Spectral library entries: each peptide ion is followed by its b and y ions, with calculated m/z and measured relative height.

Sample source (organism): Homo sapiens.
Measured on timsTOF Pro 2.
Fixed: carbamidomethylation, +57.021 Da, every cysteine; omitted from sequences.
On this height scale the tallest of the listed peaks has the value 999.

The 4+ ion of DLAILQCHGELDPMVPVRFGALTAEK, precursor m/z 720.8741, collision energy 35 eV
229.118=664 b2
300.155=380 b3
413.239=425 b4
632.361=361 y6
654.382=284 b6
758.421=999 y14²⁺
965.509=819 y18²⁺
1114.054=683 y20²⁺
1137.536=290 b10
1160.583=509 b21²⁺

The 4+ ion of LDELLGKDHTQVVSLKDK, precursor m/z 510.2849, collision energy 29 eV
262.140=565 y2
295.679=635 y5²⁺
345.213=495 y6²⁺
358.161=625 b3
390.235=523 y3
442.740=486 b8²⁺
471.245=593 b4
503.319=290 y4
511.269=266 b9²⁺
561.793=345 b10²⁺
577.830=476 y10²⁺
590.351=976 y5
625.822=551 b11²⁺
635.344=514 y11²⁺
675.357=490 b12²⁺
689.419=794 y6
699.391=598 y12²⁺
727.902=280 y13²⁺
784.444=999 y14²⁺
788.488=294 y7
840.986=644 y15²⁺
884.472=350 b8
905.507=476 y16²⁺
916.546=191 y8
1017.594=299 y9

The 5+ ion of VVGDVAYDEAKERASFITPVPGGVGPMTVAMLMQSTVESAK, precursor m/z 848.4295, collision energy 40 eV
305.182=380 y3
371.193=832 b4
434.225=533 y4
533.293=548 y5
541.298=563 b6
547.282=614 y10²⁺
634.341=999 y6
697.855=806 y13²⁺
704.361=639 b7
721.373=335 y7
795.892=573 b15²⁺
819.388=588 b8
849.431=817 y8
869.426=406 b16²⁺
925.968=198 b17²⁺
940.470=284 y18²⁺
968.981=451 y19²⁺
976.492=487 b18²⁺
980.472=325 y9
997.491=426 y20²⁺
1019.468=299 b10
1025.018=542 b19²⁺
1046.018=963 y21²⁺
1074.552=953 b20²⁺
1093.556=426 y10
1095.552=284 y22²⁺
1123.079=61 b21²⁺
1180.100=461 b23²⁺
1224.596=304 y11
1229.634=299 b24²⁺
1258.145=426 b25²⁺
1295.633=370 y12
1422.715=421 b28²⁺
1495.750=299 y14

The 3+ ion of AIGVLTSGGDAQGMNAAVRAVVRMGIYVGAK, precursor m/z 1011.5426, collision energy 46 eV
341.218=990 b4
454.302=784 b5
555.350=486 b6
632.366=924 y12²⁺
699.404=448 b8
871.452=486 b10
942.489=345 b11
982.040=859 y19²⁺
1196.123=691 y24²⁺
1239.639=980 y25²⁺
1290.163=878 y26²⁺
1346.705=999 y27²⁺

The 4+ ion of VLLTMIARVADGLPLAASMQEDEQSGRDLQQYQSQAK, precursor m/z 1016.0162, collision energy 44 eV
326.244=556 b3
427.292=497 b4
433.241=460 y4
449.781=363 b8²⁺
499.315=443 b9²⁺
534.834=518 b10²⁺
558.332=625 b5
592.347=657 b11²⁺
620.858=999 b12²⁺
677.400=689 b13²⁺
725.926=625 b14²⁺
742.453=283 b7
782.468=491 b15²⁺
817.987=588 b16²⁺
852.421=711 y7
853.505=475 b17²⁺
897.021=599 b18²⁺
898.554=315 b8
940.940=593 y16²⁺
980.480=294 y8
997.623=475 b9
1005.462=695 y17²⁺
1026.571=689 b20²⁺
1068.660=283 b10
1069.491=646 y18²⁺
1135.011=689 y19²⁺
1178.527=406 y20²⁺
1183.687=379 b11
1214.046=582 y21²⁺
1240.708=539 b12
1249.564=486 y22²⁺
1306.106=422 y23²⁺
1353.792=599 b13
1354.633=604 y24²⁺
1563.929=443 b15